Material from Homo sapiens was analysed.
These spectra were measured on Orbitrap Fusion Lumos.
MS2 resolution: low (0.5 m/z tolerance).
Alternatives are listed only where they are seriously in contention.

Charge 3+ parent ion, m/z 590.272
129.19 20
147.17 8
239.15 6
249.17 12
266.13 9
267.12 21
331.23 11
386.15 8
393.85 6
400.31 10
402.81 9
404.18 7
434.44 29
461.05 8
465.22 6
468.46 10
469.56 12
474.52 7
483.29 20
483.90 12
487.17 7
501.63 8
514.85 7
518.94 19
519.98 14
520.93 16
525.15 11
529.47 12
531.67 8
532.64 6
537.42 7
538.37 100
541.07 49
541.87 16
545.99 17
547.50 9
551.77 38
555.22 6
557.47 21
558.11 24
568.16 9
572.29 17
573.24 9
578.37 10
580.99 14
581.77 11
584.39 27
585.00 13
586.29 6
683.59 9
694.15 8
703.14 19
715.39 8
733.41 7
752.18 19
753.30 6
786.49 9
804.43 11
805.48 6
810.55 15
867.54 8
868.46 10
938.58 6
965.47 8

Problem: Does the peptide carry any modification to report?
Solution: Yes. Reportable: phosphorylation on S13.

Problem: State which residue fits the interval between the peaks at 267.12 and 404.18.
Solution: The peaks are 137.06 apart, matching histidine (H) with residue mass 137.06.

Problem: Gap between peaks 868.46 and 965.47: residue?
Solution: Observed 97.01, residue mass 97.05, matched to proline (P).

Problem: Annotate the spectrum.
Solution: 147.17 = y1+ +K | 331.23 = y3+ +PS | 868.46 = y8+ | 965.47 = y9+ +P | 483.29 = y9++ | 518.94 = y10++ +A | 683.59 = y13++ +TVE | 752.18 = y14++ +H | 547.50 = y15+++ +H | 267.12 = b2+ +EH | 404.18 = b3+ +H | 733.41 = b6+ +TVE | 804.43 = b7+ +A | 402.81 = b7++ | 572.29 = b11++ | 129.19 = y1-H2O+ | 400.31 = y4-H3PO4+ | 867.54 = y9-H3PO4+ | 938.58 = y10-H3PO4+ | 703.14 = y14-H3PO4++ | 514.85 = y15-H3PO4+++ | 249.17 = b2-H2O+ | 487.17 = b4-H2O+ | 586.29 = b5-H2O+ | 715.39 = b6-H2O+ | 239.15 = a2+ | 434.44 = y9-H3PO4++ or y8++ | 805.48 = b7+ 13C

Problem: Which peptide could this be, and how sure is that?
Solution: EHHTVEAPGGQKS(ph)PSK (90%); EHHTVEAPGGQKSPS(ph)K (5%)

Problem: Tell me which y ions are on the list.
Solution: y1, y3, y8, y9, y10, y13, y14 and y15.

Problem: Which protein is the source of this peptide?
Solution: Calmodulin-regulated spectrin-associated protein 2 (CAMSAP2, Q08AD1), residues 204 to 219.

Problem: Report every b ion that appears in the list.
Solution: b2, b3, b6, b7 and b11.